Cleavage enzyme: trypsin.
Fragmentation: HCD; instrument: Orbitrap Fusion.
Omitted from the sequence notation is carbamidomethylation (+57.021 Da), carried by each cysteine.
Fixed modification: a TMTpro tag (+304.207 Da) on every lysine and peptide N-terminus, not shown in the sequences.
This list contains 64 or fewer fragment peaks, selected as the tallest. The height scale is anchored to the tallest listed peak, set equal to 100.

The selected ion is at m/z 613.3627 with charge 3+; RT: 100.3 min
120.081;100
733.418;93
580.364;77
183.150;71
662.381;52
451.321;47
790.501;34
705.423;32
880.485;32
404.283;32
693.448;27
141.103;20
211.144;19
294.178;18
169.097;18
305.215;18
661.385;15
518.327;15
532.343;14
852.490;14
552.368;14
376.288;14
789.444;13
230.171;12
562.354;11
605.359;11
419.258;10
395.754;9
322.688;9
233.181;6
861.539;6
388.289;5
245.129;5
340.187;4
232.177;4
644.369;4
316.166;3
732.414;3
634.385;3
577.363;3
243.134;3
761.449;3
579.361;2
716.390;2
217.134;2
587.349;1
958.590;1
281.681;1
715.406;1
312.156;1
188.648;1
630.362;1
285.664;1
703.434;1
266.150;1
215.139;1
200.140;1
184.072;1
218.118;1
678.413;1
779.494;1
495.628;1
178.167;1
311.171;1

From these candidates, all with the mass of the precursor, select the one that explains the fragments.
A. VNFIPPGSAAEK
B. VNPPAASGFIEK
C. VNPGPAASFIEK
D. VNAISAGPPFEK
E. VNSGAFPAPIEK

E (VNSGAFPAPIEK). The b and y ions that match come to 5 for A, 5 for B, 5 for C, 4 for D and 13 for E.

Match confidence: almost certain
Peak identities: imm F 120.081, internal PA-CO 141.103, internal PA 169.097, internal PI-CO 183.150, internal PI 211.144, internal IE-CO 215.139, internal FP-CO 217.134, internal IE 243.134, internal FP 245.129, internal PAP 266.150, y2-H2O++ 281.681, whole tag 305.215, internal AFP 316.166, internal PIE 340.187, a1 376.288, y4++ 395.754, b1 404.283, y1 451.321, b2 518.327, y2-H2O 562.354, a3 577.363, y2 580.364, b3-H2O 587.349, b3 605.359, a4 634.385, b4-H2O 644.369, b4 662.381, y3 693.448, a5 705.423, b5-H2O 715.406, b5-NH3 716.390, b5 733.418, y4 790.501, a6 852.490, y5 861.539, b6 880.485, y6 958.590